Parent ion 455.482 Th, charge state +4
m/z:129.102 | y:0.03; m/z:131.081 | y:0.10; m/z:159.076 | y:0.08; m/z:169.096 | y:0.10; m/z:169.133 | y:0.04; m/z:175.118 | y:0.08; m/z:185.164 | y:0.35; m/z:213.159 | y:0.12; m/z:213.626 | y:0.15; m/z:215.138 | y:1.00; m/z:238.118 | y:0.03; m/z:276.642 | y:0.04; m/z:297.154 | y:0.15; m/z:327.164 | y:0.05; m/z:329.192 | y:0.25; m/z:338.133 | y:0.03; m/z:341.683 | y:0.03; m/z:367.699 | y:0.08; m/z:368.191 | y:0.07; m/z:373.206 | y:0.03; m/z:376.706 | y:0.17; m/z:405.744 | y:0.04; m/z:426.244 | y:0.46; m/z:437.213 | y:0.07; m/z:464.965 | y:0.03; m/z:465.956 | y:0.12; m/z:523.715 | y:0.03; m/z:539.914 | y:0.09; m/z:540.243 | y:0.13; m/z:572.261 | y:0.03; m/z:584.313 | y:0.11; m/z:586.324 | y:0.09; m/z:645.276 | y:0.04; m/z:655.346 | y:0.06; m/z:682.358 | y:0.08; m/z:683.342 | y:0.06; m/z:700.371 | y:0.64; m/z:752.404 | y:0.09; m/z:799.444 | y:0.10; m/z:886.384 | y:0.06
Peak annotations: y1 +R (175.12) | y3 +PG (329.19) | y4 +P (426.24) | y4²⁺ (213.63) | y6 +GT (584.31) | y7 +A (655.35) | y8 +P (752.40) | y8²⁺ (376.71) | b2 +AS (159.08) | b4 +PA (327.16) | y8-H2O²⁺ (367.70) | y8-NH3²⁺ (368.19) | b3-H2O (238.12) | b5-H2O (437.21) | a2 (131.08) | PAQ internal (297.15)
Peptide call: ASPAQASPAQASPAGTPPGR
Conf.: 0.90
PTMs: none
Monoisotopic mass: 1817.9020 Da
Share of listed intensity explained: 38%
Cleavages seen: 8 of 19
From protein: Transmembrane protease serine 13 (TMPRSS13, Q9BYE2)
Location: 34-53
Protein's organism: Homo sapiens
Measured neutral mass: 1817.899 Da

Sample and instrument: The sample derives from Homo sapiens. The enzyme used for digestion was trypsin. Tandem mass spectra were obtained by HCD.